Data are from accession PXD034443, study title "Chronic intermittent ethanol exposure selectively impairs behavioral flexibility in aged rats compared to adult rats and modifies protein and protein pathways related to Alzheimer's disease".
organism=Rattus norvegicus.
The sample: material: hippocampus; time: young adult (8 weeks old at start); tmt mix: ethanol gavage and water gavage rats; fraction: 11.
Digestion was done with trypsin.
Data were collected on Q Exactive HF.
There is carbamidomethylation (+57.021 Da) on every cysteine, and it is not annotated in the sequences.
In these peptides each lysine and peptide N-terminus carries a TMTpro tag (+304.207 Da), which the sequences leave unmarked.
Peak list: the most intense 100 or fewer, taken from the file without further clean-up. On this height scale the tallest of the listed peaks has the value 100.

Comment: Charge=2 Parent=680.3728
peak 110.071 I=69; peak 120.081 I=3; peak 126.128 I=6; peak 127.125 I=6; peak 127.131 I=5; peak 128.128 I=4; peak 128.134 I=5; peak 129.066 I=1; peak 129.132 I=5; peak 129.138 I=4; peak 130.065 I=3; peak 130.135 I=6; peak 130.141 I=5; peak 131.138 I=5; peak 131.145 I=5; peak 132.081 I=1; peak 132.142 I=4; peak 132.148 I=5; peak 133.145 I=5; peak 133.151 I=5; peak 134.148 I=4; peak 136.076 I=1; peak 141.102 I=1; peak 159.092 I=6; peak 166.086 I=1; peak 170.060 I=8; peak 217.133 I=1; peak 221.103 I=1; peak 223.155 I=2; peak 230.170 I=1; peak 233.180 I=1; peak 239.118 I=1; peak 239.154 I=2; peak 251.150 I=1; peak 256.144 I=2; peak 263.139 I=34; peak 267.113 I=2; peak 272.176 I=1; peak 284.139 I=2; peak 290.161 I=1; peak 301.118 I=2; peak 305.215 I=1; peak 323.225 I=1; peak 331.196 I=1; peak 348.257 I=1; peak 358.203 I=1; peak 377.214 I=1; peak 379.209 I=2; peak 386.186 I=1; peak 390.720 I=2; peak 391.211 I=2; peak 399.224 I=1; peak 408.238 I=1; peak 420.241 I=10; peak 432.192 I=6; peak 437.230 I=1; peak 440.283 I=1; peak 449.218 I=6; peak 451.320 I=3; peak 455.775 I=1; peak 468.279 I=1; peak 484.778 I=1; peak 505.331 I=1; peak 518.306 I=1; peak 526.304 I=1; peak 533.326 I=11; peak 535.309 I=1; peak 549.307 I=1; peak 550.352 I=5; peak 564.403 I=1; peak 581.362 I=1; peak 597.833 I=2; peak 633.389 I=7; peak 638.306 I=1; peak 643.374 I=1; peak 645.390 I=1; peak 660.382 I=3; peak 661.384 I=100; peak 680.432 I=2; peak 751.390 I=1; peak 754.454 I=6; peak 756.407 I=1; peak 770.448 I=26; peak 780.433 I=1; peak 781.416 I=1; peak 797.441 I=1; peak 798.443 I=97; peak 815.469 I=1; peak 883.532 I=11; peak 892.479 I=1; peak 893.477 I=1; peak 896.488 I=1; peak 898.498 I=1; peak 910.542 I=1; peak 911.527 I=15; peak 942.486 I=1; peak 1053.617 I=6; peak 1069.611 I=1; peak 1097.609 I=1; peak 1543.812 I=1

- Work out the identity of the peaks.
  - 661.384: b3
- 798.443: b4
- 110.071: immonium H
- 263.139: y2
- 770.448: a4
- 911.527: b5
- 533.326: b2
- 883.532: a5
- 420.241: b1
- 633.389: a3
- 159.092: immonium W
- 449.218: y3
- 127.125: tag reporter
- 126.128: tag reporter
- 130.135: tag reporter
- 128.134: tag reporter
- 131.138: tag reporter
- 133.145: tag reporter
- 132.148: tag reporter
- 130.141: tag reporter
- 127.131: tag reporter
- 131.145: tag reporter
- 129.132: tag reporter
- 133.151: tag reporter
- 132.142: tag reporter
- 134.148: tag reporter
- 128.128: tag reporter
- 129.138: tag reporter
- 120.081: immonium F
- 284.139: WP internal
- 256.144: WP-CO internal
- 390.720: b4-H2O²⁺
- 223.155: HI-CO internal
- 597.833: b7²⁺
- 379.209: LQH internal
- 391.211: b4-NH3²⁺
- 251.150: HI internal
- 1069.611: a6
- 1097.609: b6
- 505.331: a2
- 305.215: tag ion
- 781.416: b4-NH3
- 780.433: b4-H2O
- 549.307: b6²⁺
- 643.374: b3-H2O
- 437.230: HIW internal
- 166.086: y1

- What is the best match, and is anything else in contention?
  DLQHIWPF
Match probability: 0.99

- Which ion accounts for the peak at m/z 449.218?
  m/z: 449.218 | Ion: y3 | Description: the last 3 residues (WPF), charge 1+

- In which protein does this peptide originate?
  (E3-independent) E2 ubiquitin-conjugating enzyme (Ube2o, A0A8I6A0W6), residues 189 to 196.

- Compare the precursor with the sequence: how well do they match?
  Theory gives m/z 680.3727; the error is then +0.2 ppm.

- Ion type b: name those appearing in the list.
  b1, b2, b3, b4, b5, b6 and b7.